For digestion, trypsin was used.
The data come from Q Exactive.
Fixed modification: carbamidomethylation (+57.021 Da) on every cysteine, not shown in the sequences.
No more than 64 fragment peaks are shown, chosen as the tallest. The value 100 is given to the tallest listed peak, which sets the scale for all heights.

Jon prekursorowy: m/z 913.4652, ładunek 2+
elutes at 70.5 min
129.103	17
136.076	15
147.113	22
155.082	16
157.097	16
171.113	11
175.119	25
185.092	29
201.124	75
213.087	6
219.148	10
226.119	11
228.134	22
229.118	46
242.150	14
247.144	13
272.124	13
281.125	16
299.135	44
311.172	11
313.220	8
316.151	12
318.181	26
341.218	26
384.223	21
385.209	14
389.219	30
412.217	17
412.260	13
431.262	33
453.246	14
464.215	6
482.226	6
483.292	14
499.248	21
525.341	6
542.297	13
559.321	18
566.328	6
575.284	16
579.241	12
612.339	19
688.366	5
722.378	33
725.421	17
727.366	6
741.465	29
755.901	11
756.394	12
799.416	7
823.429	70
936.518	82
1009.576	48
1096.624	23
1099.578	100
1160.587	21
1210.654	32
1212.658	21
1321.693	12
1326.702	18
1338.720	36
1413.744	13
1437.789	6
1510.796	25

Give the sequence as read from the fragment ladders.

A precursor at m/z 913.4652 with charge 2+ means a neutral mass of 1824.916 Da.

The y-ion series, read from the C-terminus, with a start of 19.018 (water plus a proton):
y1 147.113: +128.095 = K
y(n) 431.262: +284.149 = a gap that could be Q + R
y(n) 559.321: +128.059 = Q
y(n) 722.378: +163.057 = Y
y(n) 823.429: +101.051 = T
y(n) 936.518: +113.089 = L/I
y(n) 1099.578: +163.060 = Y
y(n) 1212.658: +113.080 = L/I
y(n) 1326.702: +114.044 = N
y(n) 1413.744: +87.042 = S
y(n) 1510.796: +97.052 = P
Intact peptide (MH+) less the final y ion: 315.13 = a gap that could be E + W

b-ion ladder, read starting at the N-terminus, from a single proton (1.007):
b2 229.118: +228.111 = a gap that could be D + L/I, or E + V, or M + P
b3 316.151: +87.033 = S
b(n) 727.366: +411.215 = residues left unassigned

From these steps alone: <gap 228.111>SPSNLYLTYQ<gap 284.149>K. Each L may be isoleucine.

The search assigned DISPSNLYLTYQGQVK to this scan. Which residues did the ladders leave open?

DI weighs 228.111, for the gap of 228.111.
GQV weighs 284.148, for the gap of 284.149.
The whole peptide comes to 1824.926 Da, against 1824.916 measured.

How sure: 90%
Marked peaks: 1099.58: y9, 936.52: y8, 201.12: a2, 823.43: y7, 229.12: b2, 299.14: internal PSN, 431.26: y4, 722.38: y6, 185.09: internal SP, 1510.80: y13, 147.11: y1, 228.13: internal NL, 1212.66: y10, 1326.70: y11, 559.32: y5, 412.22: internal PSNL, 129.10: y1-H2O, 157.10: internal SP-CO, 281.13: internal PSN-H2O, 575.28: internal PSNLY, 136.08: Y immonium, 385.21: internal ISPS, 542.30: y5-NH3, 1413.74: y12, 272.12: internal SPS, 316.15: b3, 755.90: y13++, 799.42: y14++, 727.37: b7, 482.23: b5-H2O, 688.37: internal PSNLYL
Further peaks fit a co-eluting peptide: FVAAVQNSPGNPATALLR, 2+, precursor 913.50. Ions: 175.12: y1, 247.14: b2, 318.18: b3, 389.22: b4, 741.47: y7, 1009.58: y10, 1210.65: y12, 1338.72: y13, 1437.79: y14